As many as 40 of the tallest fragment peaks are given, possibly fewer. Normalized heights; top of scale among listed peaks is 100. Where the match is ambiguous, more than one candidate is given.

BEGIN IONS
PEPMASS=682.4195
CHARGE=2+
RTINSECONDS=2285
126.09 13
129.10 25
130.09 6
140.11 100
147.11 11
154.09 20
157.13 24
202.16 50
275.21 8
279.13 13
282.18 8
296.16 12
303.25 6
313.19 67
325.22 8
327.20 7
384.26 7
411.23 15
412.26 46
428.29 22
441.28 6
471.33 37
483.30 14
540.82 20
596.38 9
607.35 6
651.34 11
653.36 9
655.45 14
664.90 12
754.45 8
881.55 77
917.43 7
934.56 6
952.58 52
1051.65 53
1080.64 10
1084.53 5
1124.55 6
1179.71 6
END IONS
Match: K[Propionyl]QVAPEK[Propionyl]PVKK, 0.90
Elemental formula: C63H110N16O17 | Theoretical neutral mass: 1362.8235 Da | Mass error: +0.7 ppm | Share of listed intensity explained: 60% | Backbone bonds with an ion: 8 of 10 | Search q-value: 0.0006 | Species: Homo sapiens | Measured neutral mass: 1362.824 Da
Peaks accounted for: 129.10 (y_1-H2O), 130.09 (y_1-NH3), 147.11 (y_1), 157.13 (a_1), 275.21 (y_2), 282.18 (int. K[Propionyl]P), 296.16 (b_2-NH3), 313.19 (b_2), 325.22 (int. PVK), 384.26 (a_3), 411.23 (int. PEK[Propionyl]), 412.26 (b_3), 441.28 (y_7^2+), 471.33 (y_4), 483.30 (b_4), 607.35 (int. PEK[Propionyl]PV), 655.45 (y_5), 881.55 (y_7), 952.58 (y_8), 1051.65 (y_9), 1179.71 (y_10)

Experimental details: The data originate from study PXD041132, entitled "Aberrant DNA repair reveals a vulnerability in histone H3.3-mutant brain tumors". The sample was prepared from Homo sapiens. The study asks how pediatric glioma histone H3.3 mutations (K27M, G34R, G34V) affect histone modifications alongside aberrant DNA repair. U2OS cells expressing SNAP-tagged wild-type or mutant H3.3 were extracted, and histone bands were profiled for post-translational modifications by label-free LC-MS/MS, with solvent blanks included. Sample details: strain: U2OS; material: cells (histone gel bands from total extract). Enzymatic digestion was performed using trypsin. The fragmentation method was HCD, and the measurements were made on Q Exactive HF.